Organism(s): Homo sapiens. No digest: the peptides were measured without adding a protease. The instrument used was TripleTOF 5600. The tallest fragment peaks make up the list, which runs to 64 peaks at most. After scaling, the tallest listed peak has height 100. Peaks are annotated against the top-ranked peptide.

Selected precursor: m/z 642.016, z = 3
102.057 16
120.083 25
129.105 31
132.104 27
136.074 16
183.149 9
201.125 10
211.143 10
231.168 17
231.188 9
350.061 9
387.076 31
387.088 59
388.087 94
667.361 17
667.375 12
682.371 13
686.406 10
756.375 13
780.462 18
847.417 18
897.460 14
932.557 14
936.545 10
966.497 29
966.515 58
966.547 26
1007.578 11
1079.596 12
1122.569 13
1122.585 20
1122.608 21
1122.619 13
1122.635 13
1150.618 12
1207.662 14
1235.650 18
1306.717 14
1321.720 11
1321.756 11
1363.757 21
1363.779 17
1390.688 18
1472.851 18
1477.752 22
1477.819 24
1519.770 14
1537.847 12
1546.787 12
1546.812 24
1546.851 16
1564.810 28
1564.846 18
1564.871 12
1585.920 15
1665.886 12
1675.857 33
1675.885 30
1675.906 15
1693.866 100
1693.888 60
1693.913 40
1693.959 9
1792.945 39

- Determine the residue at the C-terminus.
  Leucine or isoleucine, written L/I.

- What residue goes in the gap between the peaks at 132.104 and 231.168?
  The match is valine (V): gap 99.064, residue mass 99.068.

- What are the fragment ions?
  132.10: y1+, 136.07: immonium Y, 231.17: y2+, 682.37: b13++, 686.41: b6+, 936.55: b8+, 1007.58: b9+, 1122.61: b10+, 1306.72: b12+, 1363.76: b13+, 1477.82: b14+, 1546.81: b15-H2O+, 1564.81: b15+, 1675.86: b16-H2O+, 1693.87: b16+, 1792.95: b17+

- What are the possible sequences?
  GVPLYRHIADLAGNSEVI, probability 99%

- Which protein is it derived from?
  Alpha-enolase (ENO1, P06733), residues 127 to 144.